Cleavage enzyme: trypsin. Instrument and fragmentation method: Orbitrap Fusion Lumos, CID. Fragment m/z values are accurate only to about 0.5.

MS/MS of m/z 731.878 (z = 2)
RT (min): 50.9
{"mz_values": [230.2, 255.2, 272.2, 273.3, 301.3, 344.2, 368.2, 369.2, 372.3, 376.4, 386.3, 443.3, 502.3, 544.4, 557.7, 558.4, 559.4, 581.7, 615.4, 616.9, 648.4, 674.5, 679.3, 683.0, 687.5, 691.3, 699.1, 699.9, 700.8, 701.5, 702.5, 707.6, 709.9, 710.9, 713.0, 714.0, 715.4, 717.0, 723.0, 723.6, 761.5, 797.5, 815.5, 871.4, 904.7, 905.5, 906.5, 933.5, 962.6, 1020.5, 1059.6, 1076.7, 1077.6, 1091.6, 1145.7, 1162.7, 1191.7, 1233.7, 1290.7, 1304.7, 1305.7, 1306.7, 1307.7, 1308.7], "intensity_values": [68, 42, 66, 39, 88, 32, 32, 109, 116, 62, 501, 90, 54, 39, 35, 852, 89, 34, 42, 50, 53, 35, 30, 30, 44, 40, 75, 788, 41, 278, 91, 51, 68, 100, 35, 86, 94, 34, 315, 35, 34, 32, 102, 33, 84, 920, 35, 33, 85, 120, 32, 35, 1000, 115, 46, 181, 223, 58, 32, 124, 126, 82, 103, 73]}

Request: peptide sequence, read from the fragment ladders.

From precursor m/z 731.878 and charge 2+, the neutral mass comes to 1461.741 Da.

Beginning at water plus a proton (19.018), read the y ions from the C-terminus:
y2 272.2: +253.2 = a gap that fits P + R (order open)
y3 386.3: +114.1 = N
y5 648.4: +262.1 = a gap that fits D + F, or D + M(+15.99), or M + M, or V + Y (order open)
y6 761.5: +113.1 = L/I
y8 905.5: +144.0 = a gap that fits G + S (order open)
y9 1020.5: +115.0 = D
y10 1091.6: +71.1 = A
y11 1162.7: +71.1 = A
The whole peptide (MH+) lies 300.0 above the last y ion, matching A with the terminal +229.16

Reading the b ions from the N-terminus, with a proton (1.007) as the start:
b1 301.3: +300.3 = A with the terminal +229.16
b2 372.3: +71.0 = A
b3 443.3: +71.0 = A
b4 558.4: +115.1 = D
b5 615.4: +57.0 = G
b6 702.5: +87.1 = S
b7 815.5: +113.0 = L/I
b8 962.6: +147.1 = F
b9 1077.6: +115.0 = D
b10 1191.7: +114.1 = N
How far from the last b ion to MH+ minus water? 253.0 = a gap that fits P + R (order open)

Reading, N- to C-terminus: [+229.1629]-AAADGSLFDN(253.2 Da) (unresolved stretches are given as masses). Read L as L or I.

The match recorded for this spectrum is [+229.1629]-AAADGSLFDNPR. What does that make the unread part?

- PR: calculated 253.154, observed 253.2
Calculated mass 1461.741 Da; observed 1461.741 Da.

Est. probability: 0.99
Fragment ions:
m/z 272.2: y2
m/z 386.3: y3
m/z 648.4: y5
m/z 761.5: y6
m/z 905.5: y8
m/z 1020.5: y9
m/z 1091.6: y10
m/z 1162.7: y11
m/z 301.3: b1
m/z 372.3: b2
m/z 443.3: b3
m/z 558.4: b4
m/z 615.4: b5
m/z 702.5: b6
m/z 815.5: b7
m/z 962.6: b8
m/z 1077.6: b9
m/z 1191.7: b10
m/z 255.2: y2-NH3
m/z 368.2: y3-H2O
m/z 369.2: y3-NH3
m/z 797.5: b7-H2O
m/z 1059.6: b9-H2O
m/z 344.2: a2
m/z 674.5: a6
m/z 723.0: precursor-H2O^2+
m/z 559.4: b4 isotope
m/z 906.5: y8 isotope